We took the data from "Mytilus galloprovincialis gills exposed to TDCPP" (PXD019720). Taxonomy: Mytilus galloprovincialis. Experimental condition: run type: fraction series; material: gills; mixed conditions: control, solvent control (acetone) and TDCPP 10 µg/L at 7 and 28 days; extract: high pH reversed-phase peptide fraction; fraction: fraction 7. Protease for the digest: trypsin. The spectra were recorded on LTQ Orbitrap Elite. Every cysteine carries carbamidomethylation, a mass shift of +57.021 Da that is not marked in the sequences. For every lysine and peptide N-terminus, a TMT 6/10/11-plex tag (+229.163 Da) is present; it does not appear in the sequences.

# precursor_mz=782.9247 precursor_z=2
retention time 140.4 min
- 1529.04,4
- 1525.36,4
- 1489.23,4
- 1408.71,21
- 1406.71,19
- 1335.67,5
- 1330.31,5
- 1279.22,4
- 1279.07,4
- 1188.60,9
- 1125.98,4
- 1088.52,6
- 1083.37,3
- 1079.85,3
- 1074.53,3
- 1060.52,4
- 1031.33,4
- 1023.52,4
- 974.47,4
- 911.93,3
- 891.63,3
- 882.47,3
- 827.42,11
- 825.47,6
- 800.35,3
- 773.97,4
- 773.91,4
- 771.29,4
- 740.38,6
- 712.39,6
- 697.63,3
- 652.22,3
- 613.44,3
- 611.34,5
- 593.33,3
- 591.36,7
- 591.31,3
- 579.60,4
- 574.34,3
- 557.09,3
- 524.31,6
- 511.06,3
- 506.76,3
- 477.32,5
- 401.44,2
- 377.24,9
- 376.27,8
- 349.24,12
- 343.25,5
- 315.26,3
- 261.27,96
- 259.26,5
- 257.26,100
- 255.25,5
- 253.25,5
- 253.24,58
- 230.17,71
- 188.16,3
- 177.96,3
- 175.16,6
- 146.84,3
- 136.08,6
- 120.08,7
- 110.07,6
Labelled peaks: y1 +K (376.27); y2 +T (477.32); y3 +N (591.36); y5 +SF (825.47); y8 +FSE (1188.60); b1 +F (377.24); b2 +F (524.31); b3 +S (611.34); b4 +E (740.38); b5 +S (827.42); b6 +F (974.47); b7 +N (1088.52); y3-NH3 (574.34); y7-H2O (1023.52); b3-H2O (593.33); a1 (349.24); a4 (712.39); a7 (1060.52); precursor-H2O++ (773.91); imm(F) (120.08); tag ion (230.17)
Candidate sequences: {"FFSESFNTK": 0.99}
PTMs: only the fixed ones
Formula: C68[13C]8H111N13[15N]2O20
Monoisotopic mass: 1563.8339 Da
Error: +0.6 ppm
Neutral mass: 1563.835 Da
Order not fixed by the main ion series: none